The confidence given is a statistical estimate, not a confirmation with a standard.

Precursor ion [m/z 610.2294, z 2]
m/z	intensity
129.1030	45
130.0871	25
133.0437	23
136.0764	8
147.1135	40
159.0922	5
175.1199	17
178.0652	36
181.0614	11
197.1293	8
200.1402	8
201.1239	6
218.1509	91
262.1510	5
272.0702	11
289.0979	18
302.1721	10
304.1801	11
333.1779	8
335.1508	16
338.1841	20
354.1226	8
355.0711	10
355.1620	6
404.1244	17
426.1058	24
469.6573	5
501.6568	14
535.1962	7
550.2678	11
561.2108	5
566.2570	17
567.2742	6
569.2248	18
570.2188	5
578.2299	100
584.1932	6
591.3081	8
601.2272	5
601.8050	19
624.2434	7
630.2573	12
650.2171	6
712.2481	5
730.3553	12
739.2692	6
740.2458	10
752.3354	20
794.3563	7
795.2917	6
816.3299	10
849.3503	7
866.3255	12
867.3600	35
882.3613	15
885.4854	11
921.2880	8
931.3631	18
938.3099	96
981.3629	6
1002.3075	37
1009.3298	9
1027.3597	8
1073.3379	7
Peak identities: 147.1135 y(1) +K; 218.1509 y(2) +A; 333.1779 y(3) +D; 794.3563 y(7); 931.3631 y(8) +D[+21.9819]; 289.0979 b(2) +C[+57.0215]Q; 426.1058 b(3) +D[+21.9819]; 740.2458 b(6) +WGA; 1002.3075 b(8) +M[+15.9949]D; 1073.3379 b(9) +A; 129.1030 y(1)-H2O; 130.0871 y(1)-NH3; 200.1402 y(2)-H2O; 201.1239 y(2)-NH3; 730.3553 y(7)-CH4SO; 867.3600 y(8)-CH4SO; 272.0702 b(2)-NH3; 938.3099 b(8)-CH4SO; 133.0437 a(1); 712.2481 a(6); 578.2299 precursor-CH4SO^2; 601.2272 precursor-H2O^2; 159.0922 imm(W)
Peptide: C[+57.0215]QDWGAM[+15.9949]DAK, carrying a sodium ion in place of a proton (+21.982 Da) at an undetermined site (prob. 0.85) or none of these (prob. 0.15)
Observed mass: 1218.444 Da

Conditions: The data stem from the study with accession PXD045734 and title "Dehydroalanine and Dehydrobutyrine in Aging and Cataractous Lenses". The sample under study is from Homo sapiens. Sample conditions: material: lens fiber cells; extract: urea-insoluble fraction. Proteolysis was carried out with trypsin. The instrument was Q Exactive, and the fragmentation method was HCD.